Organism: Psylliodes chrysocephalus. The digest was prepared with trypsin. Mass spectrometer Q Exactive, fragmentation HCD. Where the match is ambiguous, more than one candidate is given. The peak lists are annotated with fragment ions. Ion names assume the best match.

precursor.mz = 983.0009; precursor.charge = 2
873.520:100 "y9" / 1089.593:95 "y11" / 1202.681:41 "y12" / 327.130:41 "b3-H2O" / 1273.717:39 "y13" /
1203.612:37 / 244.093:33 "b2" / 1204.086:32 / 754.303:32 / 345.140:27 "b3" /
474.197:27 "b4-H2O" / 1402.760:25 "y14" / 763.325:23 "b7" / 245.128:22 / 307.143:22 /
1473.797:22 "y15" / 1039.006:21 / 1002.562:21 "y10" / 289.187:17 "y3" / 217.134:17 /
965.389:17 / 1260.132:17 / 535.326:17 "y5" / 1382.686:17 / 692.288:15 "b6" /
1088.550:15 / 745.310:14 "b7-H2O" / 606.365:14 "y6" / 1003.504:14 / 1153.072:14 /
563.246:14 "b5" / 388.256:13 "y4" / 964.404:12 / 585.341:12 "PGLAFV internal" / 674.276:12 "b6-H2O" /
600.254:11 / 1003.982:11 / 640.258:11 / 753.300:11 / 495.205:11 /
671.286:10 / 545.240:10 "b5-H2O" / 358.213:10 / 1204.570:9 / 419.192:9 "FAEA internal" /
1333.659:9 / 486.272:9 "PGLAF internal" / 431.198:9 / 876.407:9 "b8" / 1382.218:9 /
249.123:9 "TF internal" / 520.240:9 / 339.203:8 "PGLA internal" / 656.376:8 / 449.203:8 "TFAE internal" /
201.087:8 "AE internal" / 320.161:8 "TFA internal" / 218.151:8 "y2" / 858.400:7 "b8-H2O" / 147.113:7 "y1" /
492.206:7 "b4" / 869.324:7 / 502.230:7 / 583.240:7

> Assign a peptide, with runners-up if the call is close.
1. DQTFAEAISEPGLAFVAAK, almost certain